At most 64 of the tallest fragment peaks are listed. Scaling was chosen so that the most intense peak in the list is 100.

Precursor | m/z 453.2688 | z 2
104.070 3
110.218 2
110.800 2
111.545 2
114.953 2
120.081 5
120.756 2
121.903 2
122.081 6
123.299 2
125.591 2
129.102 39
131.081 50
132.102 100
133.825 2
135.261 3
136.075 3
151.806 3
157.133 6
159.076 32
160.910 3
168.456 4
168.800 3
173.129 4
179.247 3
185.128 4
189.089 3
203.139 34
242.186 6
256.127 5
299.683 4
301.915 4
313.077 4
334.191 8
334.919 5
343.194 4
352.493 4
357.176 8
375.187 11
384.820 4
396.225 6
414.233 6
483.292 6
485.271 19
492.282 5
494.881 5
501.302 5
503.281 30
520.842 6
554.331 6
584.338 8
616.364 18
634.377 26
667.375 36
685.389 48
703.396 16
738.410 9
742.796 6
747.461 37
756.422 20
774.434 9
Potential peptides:
#1 SAIKTTTAL	98%
Precursor mass error: +0.1 ppm
Share of listed intensity explained: 60%
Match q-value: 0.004
Taxon: Homo sapiens
Measured neutral mass: 904.523 Da
Order not shown by the fragments: S1-A2, K4-T5
Peak identities: y(1) at 132.102, a(2) at 131.081, b(7)-H2O at 685.389, y(7) at 747.461, y(2) at 203.139, b(2) at 159.076, y(6) at 634.377, b(8)-H2O at 756.422, y(6)-H2O at 616.364, b(7) at 703.396, TTTA internal at 375.187, b(8) at 774.434, b(6)-H2O at 584.338, b(5)-H2O at 483.292, IK internal at 242.186, b(5) at 501.302, b(7)-H2O²⁺ at 343.194, y(2)-H2O at 185.128

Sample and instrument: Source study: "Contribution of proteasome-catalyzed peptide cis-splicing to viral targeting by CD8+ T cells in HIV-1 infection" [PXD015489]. Sample organism: Homo sapiens. The peptides were measured without protease digestion. Mass spectrometer used: Orbitrap Fusion Lumos.